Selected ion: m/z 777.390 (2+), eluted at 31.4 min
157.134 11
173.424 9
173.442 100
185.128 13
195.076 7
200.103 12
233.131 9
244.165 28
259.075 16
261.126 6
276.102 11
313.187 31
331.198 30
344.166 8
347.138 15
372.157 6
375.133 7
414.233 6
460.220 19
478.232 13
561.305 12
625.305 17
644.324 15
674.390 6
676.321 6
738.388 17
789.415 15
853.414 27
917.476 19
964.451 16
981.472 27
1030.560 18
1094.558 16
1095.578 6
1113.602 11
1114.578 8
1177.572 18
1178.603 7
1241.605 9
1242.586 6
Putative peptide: IAQM(+15.99)IQDLFM(+15.99)SPK (0.99)
Mods: oxidation on M4 and oxidation on M10; Elemental formula: C68H112N16O21S2; Calculated mass: 1552.7629 Da; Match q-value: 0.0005; Species: Clostridioides difficile; Stretches of unproven order: I1-A2, P12-K13
Labelled peaks: 244.165 is y2 | 331.198 is y3 | 478.232 is y4 | 625.305 is y5 | 738.388 is y6 | 853.414 is y7 | 981.472 is y8 | 1094.558 is y9 | 1241.605 is y10 | 185.128 is b2 | 313.187 is b3 | 460.220 is b4 | 414.233 is y4-CH4SO | 561.305 is y5-CH4SO | 674.390 is y6-CH4SO | 789.415 is y7-CH4SO | 917.476 is y8-CH4SO | 964.451 is y8-NH3 | 1030.560 is y9-CH4SO | 676.321 is y11-H2O^2+ | 157.134 is a2 | 200.103 is internal AQ | 233.131 is internal M(+15.99)I-CO | 261.126 is internal M(+15.99)I | 276.102 is internal QM(+15.99) | 347.138 is internal AQM(+15.99)

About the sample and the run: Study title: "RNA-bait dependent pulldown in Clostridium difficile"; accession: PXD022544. The sample comes from Clostridioides difficile 630. The digestion used trypsin. Acquisition: HCD on Orbitrap Fusion.